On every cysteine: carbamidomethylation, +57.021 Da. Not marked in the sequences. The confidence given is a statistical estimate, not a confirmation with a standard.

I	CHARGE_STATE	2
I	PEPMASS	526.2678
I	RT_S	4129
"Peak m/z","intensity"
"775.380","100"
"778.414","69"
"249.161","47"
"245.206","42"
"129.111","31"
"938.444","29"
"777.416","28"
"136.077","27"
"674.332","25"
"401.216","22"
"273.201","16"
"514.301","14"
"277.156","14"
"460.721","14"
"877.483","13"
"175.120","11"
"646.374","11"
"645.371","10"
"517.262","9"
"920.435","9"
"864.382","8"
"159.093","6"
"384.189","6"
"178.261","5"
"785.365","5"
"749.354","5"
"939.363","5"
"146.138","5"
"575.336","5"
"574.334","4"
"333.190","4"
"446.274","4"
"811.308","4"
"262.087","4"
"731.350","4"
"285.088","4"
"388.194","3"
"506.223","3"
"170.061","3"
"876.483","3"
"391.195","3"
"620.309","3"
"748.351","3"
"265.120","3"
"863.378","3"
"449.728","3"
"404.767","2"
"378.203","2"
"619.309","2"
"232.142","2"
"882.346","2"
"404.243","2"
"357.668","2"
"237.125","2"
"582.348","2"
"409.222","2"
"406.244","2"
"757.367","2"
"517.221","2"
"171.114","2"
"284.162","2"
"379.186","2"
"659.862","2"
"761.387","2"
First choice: IYTCLPER, 0.99
Chemical formula: C46H74N12O14S | Monoisotopic mass: 1050.5168 Da | Bonds covered: 6 of 7 | From protein: Hypothetical conserved protein (RHE_CH01051, Q2KBC6) | Organism: Rhizobium etli | Measured neutral mass: 1050.521 Da | Residues whose order the peaks leave open: P6-E7
What each peak is: y1 175.120 | y3 401.216 | y4 514.301 | y5 674.332 | y6 775.380 | y6 2+ 388.194 | y7 938.444 | b2 277.156 | b3 378.203 | y3-NH3 384.189 | y6-H2O 757.367 | y6-H2O 2+ 379.186 | y7-H2O 920.435 | y7-H2O 2+ 460.721 | a2 249.161 | p-H2O 2+ 517.262 | int(YT-CO) 237.125 | int(TC) 262.087 | int(YT) 265.120 | imm. Y 136.077

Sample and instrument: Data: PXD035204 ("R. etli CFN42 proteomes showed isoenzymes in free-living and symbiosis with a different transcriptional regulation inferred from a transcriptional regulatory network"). Organism: Rhizobium etli CFN 42. Conditions of this sample: strain: CFN42; material: bacteroids from root nodules; setting: symbiosis with Phaseolus vulgaris; time: 18 days post-inoculation. Peptides were produced with trypsin as the protease. The spectra come from LTQ, and fragmentation was by HCD.